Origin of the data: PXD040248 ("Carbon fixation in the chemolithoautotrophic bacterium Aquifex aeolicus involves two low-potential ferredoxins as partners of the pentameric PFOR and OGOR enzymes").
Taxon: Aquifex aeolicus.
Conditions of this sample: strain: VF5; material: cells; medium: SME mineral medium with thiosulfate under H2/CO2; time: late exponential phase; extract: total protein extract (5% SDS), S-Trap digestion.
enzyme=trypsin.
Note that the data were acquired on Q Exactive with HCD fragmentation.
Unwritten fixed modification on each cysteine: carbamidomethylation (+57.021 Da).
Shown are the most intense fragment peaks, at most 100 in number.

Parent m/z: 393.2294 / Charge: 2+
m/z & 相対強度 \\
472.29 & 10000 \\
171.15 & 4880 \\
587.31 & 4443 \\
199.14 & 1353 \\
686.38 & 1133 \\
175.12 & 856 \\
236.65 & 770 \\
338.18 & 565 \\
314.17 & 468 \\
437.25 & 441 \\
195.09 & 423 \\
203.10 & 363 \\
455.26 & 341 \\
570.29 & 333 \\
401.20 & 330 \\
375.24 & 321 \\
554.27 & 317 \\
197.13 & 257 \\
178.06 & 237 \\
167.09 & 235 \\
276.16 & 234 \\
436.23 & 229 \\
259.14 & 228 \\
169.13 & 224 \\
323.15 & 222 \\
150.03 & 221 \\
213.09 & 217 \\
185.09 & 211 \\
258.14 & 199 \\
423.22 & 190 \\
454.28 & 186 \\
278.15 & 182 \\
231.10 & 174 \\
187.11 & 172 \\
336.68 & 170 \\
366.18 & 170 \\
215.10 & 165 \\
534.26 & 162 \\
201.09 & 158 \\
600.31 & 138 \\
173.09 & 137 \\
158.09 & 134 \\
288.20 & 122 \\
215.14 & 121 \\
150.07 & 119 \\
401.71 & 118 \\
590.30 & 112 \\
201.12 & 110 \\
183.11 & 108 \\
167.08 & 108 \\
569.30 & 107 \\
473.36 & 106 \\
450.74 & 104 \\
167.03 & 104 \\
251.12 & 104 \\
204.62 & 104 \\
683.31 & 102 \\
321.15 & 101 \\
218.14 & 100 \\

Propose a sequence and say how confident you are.
VVDPVTR
P(correct): 0.98

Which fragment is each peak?
mz,ion
158.09,y1-NH3
169.13,int PV-CO
171.15,a2
175.12,y1
183.11,int VT-H2O
185.09,int DP-CO
187.11,int VD-CO
197.13,int PV
199.14,b2
201.12,int VT
213.09,int DP
215.10,int VD
236.65,y4(2+)
259.14,y2-NH3
314.17,b3
375.24,y3
454.28,y4-H2O
455.26,y4-NH3
472.29,y4
569.30,y5-H2O
570.29,y5-NH3
587.31,y5
686.38,y6

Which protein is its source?
Hydrogenase large subunit (mbhL1, O66895), residues 5 to 11 (not unique: other genes encoding it, 1).

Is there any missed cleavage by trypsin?
Zero.

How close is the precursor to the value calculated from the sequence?
That is an error of -0.1 ppm, since the calculated m/z is 393.2294.